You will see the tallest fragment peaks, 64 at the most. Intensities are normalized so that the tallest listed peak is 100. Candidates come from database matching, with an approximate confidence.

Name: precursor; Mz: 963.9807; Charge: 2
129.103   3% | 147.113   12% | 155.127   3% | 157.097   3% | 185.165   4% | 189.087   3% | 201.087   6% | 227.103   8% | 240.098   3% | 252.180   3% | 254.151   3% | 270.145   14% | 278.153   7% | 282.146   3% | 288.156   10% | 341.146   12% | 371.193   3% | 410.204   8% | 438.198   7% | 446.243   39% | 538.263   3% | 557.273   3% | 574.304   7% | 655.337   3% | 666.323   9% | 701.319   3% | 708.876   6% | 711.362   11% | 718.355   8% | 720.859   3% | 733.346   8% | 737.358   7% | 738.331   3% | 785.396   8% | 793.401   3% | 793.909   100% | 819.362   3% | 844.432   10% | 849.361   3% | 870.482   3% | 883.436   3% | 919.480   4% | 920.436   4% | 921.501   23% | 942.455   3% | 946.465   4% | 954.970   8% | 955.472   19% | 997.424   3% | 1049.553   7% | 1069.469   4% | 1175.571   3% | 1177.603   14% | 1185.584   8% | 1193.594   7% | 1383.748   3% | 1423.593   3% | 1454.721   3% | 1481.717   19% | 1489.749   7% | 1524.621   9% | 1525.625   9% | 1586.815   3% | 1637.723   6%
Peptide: [-17.0265]-QQTPPSQQQPLHQPAMK (very strong)
Elemental formula: C83H131N25O26S | Error: +2.6 ppm | Share of listed intensity explained: 62% | Backbone bonds with an ion: 10 of 16 | Protein match: Trinucleotide repeat-containing gene 6A protein (TNRC6A, Q8NDV7) | Residues: 1468-1484 | Organism: Homo sapiens
Fragment matches:
147.113  y1
278.153  y2
446.243  y4
574.304  y5
711.362  y6
921.501  y8
1049.553  y9
1489.749  y13
1586.815  y14
793.909  y14²⁺
844.432  y15²⁺
240.098  b2
341.146  b3
438.198  b4
1481.717  b13
129.103  y1-H2O
557.273  y5-NH3
785.396  y14-NH3²⁺
410.204  a4
954.970  precursor-H2O²⁺
955.472  precursor-NH3²⁺
282.146  internal PPS
538.263  internal PPSQQ
666.323  internal PPSQQQ

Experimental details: The sample analysed here came from Homo sapiens. Recorded for this sample: material: cells; strain: 143B.TK- and its rho0 derivative (mixed); method: SILAC labelling, Q Exactive; silac mix: rho0 cells versus parental 143B.TK- cells. Digestion: trypsin. Fragmentation was carried out by HCD.